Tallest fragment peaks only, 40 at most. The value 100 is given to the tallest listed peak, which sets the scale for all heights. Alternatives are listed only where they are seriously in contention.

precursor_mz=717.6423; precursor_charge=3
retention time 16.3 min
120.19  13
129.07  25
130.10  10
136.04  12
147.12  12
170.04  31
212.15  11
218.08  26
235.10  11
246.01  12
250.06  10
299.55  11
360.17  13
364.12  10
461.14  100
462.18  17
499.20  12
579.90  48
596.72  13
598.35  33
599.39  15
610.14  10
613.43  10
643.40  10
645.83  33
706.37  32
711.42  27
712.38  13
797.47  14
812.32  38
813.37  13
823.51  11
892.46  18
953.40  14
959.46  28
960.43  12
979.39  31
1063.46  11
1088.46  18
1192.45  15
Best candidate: NMNKDEDSEEFTLHPNCK [99%]
Modified residues: none | Intensity explained: 63% | Cleavages seen: 11 of 17 | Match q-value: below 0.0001
Interpreted peaks: 461.14: y4, 812.32: y7, 598.35: y5, 959.46: y8, 711.42: y6, 218.08: a2, 129.07: y1-H2O, 1088.46: y9, 462.18: y4+i, 599.39: y5+i, 1192.45: b10, 953.40: y16(2+), 596.72: b10(2+) or b15(3+), 360.17: b3, 712.38: y6+i, 813.37: y7+i, 120.19: imm F, 246.01: b2, 960.43: y8+i, 147.12: y1, 1063.46: b9, 823.51: y14-H2O(2+), 299.55: y5(2+), 250.06: y2, 364.12: y3

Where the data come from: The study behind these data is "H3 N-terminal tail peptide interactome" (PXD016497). The analysed material came from Xenopus laevis. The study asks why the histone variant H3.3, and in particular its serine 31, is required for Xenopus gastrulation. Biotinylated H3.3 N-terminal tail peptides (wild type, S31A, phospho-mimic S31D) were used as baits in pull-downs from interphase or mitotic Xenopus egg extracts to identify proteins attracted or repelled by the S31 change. Protein cleavage by trypsin. MS instrument: Orbitrap Fusion | fragmentation: HCD. Fragment masses are of low resolution, good to about 0.5 m/z.